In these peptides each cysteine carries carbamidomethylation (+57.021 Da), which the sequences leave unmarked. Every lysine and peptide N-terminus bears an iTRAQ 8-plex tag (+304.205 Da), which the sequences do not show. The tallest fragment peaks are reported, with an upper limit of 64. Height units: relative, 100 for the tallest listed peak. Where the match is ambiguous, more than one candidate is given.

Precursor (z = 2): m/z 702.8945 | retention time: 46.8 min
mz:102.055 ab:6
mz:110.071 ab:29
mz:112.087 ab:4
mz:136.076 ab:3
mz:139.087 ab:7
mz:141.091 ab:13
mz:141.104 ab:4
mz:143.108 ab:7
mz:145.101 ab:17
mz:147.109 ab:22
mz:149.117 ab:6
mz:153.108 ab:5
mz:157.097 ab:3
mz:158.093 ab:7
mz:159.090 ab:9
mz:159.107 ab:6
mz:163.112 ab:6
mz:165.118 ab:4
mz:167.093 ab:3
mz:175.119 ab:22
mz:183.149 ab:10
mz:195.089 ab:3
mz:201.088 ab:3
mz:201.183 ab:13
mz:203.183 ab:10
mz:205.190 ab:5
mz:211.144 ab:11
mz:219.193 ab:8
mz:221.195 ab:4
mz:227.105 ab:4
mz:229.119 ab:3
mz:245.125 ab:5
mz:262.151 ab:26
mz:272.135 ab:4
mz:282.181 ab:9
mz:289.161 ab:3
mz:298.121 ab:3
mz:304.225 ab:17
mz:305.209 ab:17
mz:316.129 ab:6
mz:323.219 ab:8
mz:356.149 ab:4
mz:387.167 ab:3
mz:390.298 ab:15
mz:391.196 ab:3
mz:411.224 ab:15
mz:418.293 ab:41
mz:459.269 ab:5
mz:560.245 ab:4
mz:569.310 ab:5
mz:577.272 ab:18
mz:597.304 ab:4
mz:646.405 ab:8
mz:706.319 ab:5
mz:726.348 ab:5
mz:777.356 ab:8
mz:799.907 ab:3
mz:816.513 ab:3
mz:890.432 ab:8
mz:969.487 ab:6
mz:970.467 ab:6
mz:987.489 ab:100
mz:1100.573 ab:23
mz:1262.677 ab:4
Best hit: IPLAEWESR
Confidence: 0.99
Modified residues: only the fixed ones | Chemical formula: C57[13C]7H101N16[15N]O18 | Calculated mass: 1403.7716 Da | Precursor error: +2.0 ppm | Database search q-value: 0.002
Assigned peaks: y1 (175.12) | y2 (262.15) | y3 (391.20) | y4 (577.27) | y5 (706.32) | y6 (777.36) | y7 (890.43) | y8 (987.49) | b1 (418.29) | y1-NH3 (158.09) | y2-NH3 (245.13) | y4-NH3 (560.25) | y8-H2O (969.49) | y8-NH3 (970.47) | a1 (390.30) | int. PL-CO (183.15) | int. AE (201.09) | int. PL (211.14) | int. PLA (282.18) | int. EW-H2O (298.12) | int. EW (316.13) | int. AEW (387.17) | int. PLAE (411.22) | int. PLAEW (597.30) | int. PLAEWE (726.35) | immonium E (102.06) | immonium R-NH3 (112.09) | immonium W (159.09)

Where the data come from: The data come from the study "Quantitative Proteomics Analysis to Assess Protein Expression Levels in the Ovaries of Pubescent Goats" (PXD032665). The sample was obtained from Capra hircus. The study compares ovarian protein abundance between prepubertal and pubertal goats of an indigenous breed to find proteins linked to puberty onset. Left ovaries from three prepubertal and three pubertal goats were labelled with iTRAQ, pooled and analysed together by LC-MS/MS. Protease: trypsin. Measured on Q Exactive HF.